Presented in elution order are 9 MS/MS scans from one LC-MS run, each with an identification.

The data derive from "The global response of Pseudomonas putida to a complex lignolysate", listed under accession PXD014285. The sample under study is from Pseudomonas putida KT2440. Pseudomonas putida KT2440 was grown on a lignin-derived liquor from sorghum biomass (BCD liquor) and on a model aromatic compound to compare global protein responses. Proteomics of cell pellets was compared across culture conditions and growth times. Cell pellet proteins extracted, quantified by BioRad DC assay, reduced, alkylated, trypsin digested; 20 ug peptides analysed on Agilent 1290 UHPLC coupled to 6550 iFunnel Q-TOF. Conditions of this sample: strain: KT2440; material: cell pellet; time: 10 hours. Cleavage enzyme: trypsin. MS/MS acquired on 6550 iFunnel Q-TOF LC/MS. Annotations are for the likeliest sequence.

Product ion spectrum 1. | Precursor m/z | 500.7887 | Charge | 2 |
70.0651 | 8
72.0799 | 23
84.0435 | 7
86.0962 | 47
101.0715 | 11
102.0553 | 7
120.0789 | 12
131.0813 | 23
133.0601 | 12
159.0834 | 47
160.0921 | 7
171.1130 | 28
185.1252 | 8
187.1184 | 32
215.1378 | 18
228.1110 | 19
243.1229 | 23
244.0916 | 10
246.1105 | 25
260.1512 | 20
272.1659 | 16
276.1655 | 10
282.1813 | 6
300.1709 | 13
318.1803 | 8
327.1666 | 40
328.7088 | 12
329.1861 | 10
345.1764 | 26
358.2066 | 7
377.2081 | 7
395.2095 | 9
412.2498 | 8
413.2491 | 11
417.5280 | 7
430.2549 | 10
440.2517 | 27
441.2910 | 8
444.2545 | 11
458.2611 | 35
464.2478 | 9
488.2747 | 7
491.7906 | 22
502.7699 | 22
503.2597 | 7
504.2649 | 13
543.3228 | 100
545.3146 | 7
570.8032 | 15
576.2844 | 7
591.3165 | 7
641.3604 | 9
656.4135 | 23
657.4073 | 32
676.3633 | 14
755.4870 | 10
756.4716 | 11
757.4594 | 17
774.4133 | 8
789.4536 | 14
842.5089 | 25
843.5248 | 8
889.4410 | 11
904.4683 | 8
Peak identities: 276.1655 (y2 +TR), 543.3228 (y5 +PGI), 272.1659 (y5^2), 656.4135 (y6 +L), 328.7088 (y6^2), 755.4870 (y7 +V), 842.5089 (y8 +S), 246.1105 (b3 +SAS), 345.1764 (b4 +V), 458.2611 (b5 +L), 413.2491 (y8-17^2), 327.1666 (b4-18), 440.2517 (b5-18), 131.0813 (a2), 491.7906 (p-18^2), 171.1130 (int. GI), 215.1378 (int. IT), 70.0651 (immonium P), 72.0799 (immonium V), 86.0962 (immonium L/I)
Sequence: SASVLPGITR
ID confidence: 99%
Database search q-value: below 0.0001 | Precursor neutral mass: 999.563 Da

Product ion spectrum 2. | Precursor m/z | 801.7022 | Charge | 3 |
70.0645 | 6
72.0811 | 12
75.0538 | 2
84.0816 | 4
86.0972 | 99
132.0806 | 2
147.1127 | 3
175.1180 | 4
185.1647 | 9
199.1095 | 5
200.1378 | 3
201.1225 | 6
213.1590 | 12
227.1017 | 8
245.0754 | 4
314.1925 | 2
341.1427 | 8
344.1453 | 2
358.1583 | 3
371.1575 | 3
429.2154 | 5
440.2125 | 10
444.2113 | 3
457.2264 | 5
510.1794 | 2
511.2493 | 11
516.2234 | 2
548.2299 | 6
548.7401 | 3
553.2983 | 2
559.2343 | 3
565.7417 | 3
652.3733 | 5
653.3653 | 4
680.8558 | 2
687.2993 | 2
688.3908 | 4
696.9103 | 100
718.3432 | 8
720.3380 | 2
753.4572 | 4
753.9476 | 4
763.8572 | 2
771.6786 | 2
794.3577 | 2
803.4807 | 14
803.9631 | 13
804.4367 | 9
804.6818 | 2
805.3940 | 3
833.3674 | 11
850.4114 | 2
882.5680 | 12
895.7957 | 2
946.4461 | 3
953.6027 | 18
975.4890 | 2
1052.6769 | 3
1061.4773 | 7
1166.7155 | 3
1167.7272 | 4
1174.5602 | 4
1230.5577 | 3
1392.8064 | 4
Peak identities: 175.1180 (y1 +R), 548.2299 (y4 +DEE), 718.3432 (y6 +GI), 833.3674 (y7 +D), 946.4461 (y8 +I), 1061.4773 (y9 +D), 1174.5602 (y10 +L), 245.0754 (b2 +ED), 358.1583 (b3 +L), 850.4114 (y15-18^2), 344.1453 (int. IDD), 444.2113 (int. QSID), 457.2264 (int. IDDL), 86.0972 (immonium L/I)
Sequence: EDLAEQSIDDLLDIDGIDEER
ID confidence: 90%
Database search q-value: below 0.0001 | Precursor neutral mass: 2402.085 Da

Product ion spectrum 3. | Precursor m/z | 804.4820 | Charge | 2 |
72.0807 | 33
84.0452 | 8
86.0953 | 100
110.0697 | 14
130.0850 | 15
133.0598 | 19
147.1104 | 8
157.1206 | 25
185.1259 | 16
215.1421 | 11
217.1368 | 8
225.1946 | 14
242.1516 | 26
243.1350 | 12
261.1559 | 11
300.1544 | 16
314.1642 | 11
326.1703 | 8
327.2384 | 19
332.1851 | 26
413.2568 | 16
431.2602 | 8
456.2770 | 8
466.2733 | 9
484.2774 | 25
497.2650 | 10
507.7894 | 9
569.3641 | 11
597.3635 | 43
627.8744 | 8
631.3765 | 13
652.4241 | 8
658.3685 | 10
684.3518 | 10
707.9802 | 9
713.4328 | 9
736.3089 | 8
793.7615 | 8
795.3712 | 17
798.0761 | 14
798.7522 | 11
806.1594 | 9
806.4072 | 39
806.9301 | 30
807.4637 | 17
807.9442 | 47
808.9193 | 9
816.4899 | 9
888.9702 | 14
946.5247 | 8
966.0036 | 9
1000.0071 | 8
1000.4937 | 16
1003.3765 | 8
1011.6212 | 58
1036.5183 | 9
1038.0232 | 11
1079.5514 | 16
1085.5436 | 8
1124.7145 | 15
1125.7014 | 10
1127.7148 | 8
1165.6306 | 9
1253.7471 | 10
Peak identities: 147.1104 (y1 +K), 261.1559 (y2 +N), 431.2602 (y4 +VA), 631.3765 (y6 +TV), 1011.6212 (y10), 1124.7145 (y11 +L), 1253.7471 (y12 +E), 185.1259 (b2 +AL), 242.1516 (b3 +G), 484.2774 (b5 +LE), 597.3635 (b6 +L), 130.0850 (y1-17), 466.2733 (b5-18), 569.3641 (a6), 300.1544 (int. GLE), 72.0807 (immonium V), 84.0452 (immonium E-18), 86.0953 (immonium L/I)
Sequence: ALGLELPVALTVVANK
ID confidence: 99%
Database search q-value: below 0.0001 | Precursor neutral mass: 1606.949 Da

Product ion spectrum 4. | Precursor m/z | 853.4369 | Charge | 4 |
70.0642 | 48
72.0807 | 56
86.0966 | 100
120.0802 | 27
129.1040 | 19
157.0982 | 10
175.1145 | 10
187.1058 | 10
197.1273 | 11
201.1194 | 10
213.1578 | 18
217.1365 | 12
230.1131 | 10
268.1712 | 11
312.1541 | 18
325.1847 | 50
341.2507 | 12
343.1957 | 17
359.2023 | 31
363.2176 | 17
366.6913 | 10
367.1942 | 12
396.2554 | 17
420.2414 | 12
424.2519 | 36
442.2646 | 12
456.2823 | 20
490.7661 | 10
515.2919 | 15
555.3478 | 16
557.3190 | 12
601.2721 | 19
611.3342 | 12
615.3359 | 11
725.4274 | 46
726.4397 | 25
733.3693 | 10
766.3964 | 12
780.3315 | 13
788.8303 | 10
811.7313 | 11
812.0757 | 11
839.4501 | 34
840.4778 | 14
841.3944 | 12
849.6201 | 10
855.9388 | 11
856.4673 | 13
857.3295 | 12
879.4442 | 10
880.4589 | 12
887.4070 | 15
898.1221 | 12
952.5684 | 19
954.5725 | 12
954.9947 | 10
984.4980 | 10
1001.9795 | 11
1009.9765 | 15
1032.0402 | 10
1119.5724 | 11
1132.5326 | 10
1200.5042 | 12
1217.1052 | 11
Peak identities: 359.2023 (y3 +PSR), 515.2919 (y5 +GV), 725.4274 (y7 +PL), 363.2176 (y7^2), 420.2414 (y8^2 +N), 157.0982 (b2 +GV), 343.1957 (b4 +VS), 442.2646 (b5 +V), 555.3478 (b6 +I), 325.1847 (b4-18), 424.2519 (b5-18), 887.4070 (b17-18^2), 129.1040 (a2), 187.1058 (int. VS), 197.1273 (int. PV), 213.1578 (int. VI), 312.1541 (int. PVD), 70.0642 (immonium P), 72.0807 (immonium V), 86.0966 (immonium L/I)
Sequence: GVVSVIMPVEDMPHDANGTPVDVVLNPLGVPSR
ID confidence: 90%
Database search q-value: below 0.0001 | Precursor neutral mass: 3409.718 Da

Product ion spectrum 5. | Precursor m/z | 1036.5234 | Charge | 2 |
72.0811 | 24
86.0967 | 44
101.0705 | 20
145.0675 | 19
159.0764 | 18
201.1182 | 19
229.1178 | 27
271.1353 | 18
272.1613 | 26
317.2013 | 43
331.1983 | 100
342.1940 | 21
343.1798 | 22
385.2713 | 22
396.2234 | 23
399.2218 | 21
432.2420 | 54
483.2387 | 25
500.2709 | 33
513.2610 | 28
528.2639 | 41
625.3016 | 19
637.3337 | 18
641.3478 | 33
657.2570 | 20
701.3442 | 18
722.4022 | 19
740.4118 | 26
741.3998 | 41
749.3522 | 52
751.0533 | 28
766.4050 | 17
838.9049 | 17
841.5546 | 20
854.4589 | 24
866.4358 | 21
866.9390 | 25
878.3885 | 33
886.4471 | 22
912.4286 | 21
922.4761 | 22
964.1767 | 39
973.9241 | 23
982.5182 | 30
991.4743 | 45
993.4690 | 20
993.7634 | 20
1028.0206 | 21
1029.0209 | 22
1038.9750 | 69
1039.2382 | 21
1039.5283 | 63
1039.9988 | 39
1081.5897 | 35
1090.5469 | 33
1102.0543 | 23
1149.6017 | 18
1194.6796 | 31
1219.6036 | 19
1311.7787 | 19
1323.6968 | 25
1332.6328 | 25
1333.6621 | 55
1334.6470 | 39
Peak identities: 331.1983 (y3 +PSK), 432.2420 (y4 +T), 749.3522 (y7 +GEM), 878.3885 (y8 +E), 991.4743 (y9 +L), 1090.5469 (y10 +V), 1332.6328 (y12 +NQ), 922.4761 (y17^2), 229.1178 (b2 +DL), 399.2218 (b4 +IG), 528.2639 (b5 +E), 641.3478 (b6 +L), 740.4118 (b7 +V), 854.4589 (b8 +N), 982.5182 (b9 +Q), 1081.5897 (b10 +V), 1194.6796 (b11 +L), 1323.6968 (b12 +E), 722.4022 (b7-18), 500.2709 (a5), 1028.0206 (p-17^2), 72.0811 (immonium V), 86.0967 (immonium L/I), 101.0705 (immonium Q)
Sequence: DLIGELVNQVLEGEMTPSK
ID confidence: 99%
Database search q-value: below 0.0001 | Precursor neutral mass: 2071.032 Da

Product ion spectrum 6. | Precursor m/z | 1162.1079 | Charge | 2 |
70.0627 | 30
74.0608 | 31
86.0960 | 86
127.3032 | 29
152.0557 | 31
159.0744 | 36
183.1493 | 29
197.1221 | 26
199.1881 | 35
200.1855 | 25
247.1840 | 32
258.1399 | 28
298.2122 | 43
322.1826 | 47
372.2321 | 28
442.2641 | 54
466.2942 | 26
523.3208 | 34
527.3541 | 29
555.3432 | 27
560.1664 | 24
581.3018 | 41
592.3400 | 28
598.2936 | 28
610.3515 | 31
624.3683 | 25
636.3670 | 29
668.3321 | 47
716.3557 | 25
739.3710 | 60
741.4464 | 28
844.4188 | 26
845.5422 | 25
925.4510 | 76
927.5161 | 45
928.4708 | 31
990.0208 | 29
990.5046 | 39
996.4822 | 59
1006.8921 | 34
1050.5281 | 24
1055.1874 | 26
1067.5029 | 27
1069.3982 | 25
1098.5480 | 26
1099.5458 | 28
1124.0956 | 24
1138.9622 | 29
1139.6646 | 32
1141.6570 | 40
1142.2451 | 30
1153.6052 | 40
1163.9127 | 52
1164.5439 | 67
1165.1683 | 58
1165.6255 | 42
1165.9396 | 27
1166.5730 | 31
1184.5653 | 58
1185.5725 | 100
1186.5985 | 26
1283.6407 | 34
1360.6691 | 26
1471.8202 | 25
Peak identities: 322.1826 (y2 +FR), 581.3018 (y5 +AST), 668.3321 (y6 +S), 739.3710 (y7 +A), 925.4510 (y8 +W), 996.4822 (y9 +A), 1184.5653 (y11 +ST), 1283.6407 (y12 +V), 298.2122 (b3 +ILA), 442.2641 (b5 +SG), 555.3432 (b6 +L), 741.4464 (b8 +SV), 927.5161 (b10 +GE), 1139.6646 (b12 +LV), 624.3683 (b7-18), 527.3541 (a6), 1153.6052 (p-17^2), 74.0608 (immonium T), 86.0960 (immonium L/I)
Sequence: ILASGLSVGELVSTAWASASTFR
ID confidence: 99%
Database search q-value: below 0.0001 | Precursor neutral mass: 2322.201 Da

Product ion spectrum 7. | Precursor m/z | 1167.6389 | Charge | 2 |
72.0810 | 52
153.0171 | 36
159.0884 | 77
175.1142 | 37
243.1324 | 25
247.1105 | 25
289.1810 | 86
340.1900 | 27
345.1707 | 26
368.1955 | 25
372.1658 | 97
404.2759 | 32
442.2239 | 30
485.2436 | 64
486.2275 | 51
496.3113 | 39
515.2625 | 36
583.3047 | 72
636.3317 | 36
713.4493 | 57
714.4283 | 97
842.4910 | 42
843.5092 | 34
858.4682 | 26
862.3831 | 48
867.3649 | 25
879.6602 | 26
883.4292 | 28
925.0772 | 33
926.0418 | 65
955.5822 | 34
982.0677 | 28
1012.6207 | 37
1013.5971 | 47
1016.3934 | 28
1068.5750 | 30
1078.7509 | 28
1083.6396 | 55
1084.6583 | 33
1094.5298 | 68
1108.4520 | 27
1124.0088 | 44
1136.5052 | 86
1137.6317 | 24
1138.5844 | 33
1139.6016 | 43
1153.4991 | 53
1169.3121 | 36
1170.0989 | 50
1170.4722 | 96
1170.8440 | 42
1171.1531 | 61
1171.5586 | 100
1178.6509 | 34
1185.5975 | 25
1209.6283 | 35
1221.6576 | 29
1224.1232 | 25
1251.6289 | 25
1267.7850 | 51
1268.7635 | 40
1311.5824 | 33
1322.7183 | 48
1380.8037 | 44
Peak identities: 713.4493 (y7), 842.4910 (y8 +E), 955.5822 (y9 +L), 1012.6207 (y10 +G), 1083.6396 (y11 +A), 1267.7850 (y13 +AI), 982.0677 (y20^2), 372.1658 (b3 +GQW), 485.2436 (b4 +L), 883.4292 (b8), 1138.5844 (b11 +ALA), 1322.7183 (b13 +IA), 496.3113 (int. PLTLA), 583.3047 (int. PATEAL)
Sequence: GQWLPATEALAIAGLEPLTLAAK
ID confidence: 90%
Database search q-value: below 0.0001 | Precursor neutral mass: 2333.263 Da

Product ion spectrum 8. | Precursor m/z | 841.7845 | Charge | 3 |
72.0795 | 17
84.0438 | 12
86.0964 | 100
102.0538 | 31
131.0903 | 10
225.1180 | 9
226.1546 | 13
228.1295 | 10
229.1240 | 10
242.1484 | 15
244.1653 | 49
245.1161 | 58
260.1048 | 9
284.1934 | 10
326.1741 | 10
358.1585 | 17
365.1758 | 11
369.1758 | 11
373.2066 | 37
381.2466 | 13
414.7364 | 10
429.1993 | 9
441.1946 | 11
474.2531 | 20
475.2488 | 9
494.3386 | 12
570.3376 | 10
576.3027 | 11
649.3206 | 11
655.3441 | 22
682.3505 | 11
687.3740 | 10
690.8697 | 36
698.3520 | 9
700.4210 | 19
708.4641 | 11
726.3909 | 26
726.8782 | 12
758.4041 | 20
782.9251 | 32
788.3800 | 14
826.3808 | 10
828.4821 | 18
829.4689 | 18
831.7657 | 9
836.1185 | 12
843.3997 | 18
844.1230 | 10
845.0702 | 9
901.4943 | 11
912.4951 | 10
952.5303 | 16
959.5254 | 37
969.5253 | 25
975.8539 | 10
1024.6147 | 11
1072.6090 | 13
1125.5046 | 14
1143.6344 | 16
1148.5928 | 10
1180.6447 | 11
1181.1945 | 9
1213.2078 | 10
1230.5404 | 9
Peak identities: 244.1653 (y2 +PK), 373.2066 (y3 +E), 474.2531 (y4 +T), 700.4210 (y6 +IL), 828.4821 (y7 +Q), 959.5254 (y8 +M), 1072.6090 (y9 +L), 1143.6344 (y10 +A), 494.3386 (b5), 708.4641 (b7 +TL), 952.5303 (b9 +DE), 1180.6447 (b11 +LD), 226.1546 (y2-18), 1148.5928 (y21-17^2), 836.1185 (p-17^3), 358.1585 (int. LDE), 381.2466 (int. PVLA), 429.1993 (int. LDEA), 72.0795 (immonium V), 84.0438 (immonium E-18), 86.0964 (immonium L/I), 102.0538 (immonium E)
Sequence: LPVLATLDELDEAALMQILTEPK
ID confidence: 98%
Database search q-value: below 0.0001 | Precursor neutral mass: 2522.332 Da

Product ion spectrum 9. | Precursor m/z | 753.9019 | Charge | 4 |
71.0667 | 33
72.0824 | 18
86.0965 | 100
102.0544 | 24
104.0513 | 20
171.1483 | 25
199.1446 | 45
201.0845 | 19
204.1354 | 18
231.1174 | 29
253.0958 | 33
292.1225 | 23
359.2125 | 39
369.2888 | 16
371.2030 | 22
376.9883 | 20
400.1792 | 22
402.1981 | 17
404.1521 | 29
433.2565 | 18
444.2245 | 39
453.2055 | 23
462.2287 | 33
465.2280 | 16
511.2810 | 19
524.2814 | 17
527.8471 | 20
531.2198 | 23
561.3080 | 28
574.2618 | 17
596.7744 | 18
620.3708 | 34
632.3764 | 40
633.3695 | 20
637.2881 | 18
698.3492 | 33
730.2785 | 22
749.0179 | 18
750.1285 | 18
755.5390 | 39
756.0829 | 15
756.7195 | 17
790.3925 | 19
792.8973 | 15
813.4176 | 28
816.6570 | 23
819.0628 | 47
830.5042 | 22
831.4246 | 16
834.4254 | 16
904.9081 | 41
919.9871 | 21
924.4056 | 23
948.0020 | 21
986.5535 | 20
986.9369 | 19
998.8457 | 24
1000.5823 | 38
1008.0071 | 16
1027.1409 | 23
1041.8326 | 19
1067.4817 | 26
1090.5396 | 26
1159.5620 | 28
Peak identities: 462.2287 (y4), 831.4246 (y8), 1159.5620 (y11 +QEA), 1008.0071 (y19^2), 199.1446 (b2 +VV), 620.3708 (b6), 830.5042 (b8 +PI), 444.2245 (y4-18), 813.4176 (y8-18), 792.8973 (y15-18^2), 171.1483 (a2), 400.1792 (int. QEAA), 632.3764 (int. PPNIPI), 72.0824 (immonium V), 86.0965 (immonium L/I), 102.0544 (immonium E), 104.0513 (immonium M)
Sequence: VVPPNIPIPALAEVQMALQEAAAQVTGER
ID confidence: 90%
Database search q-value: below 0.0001 | Precursor neutral mass: 3011.578 Da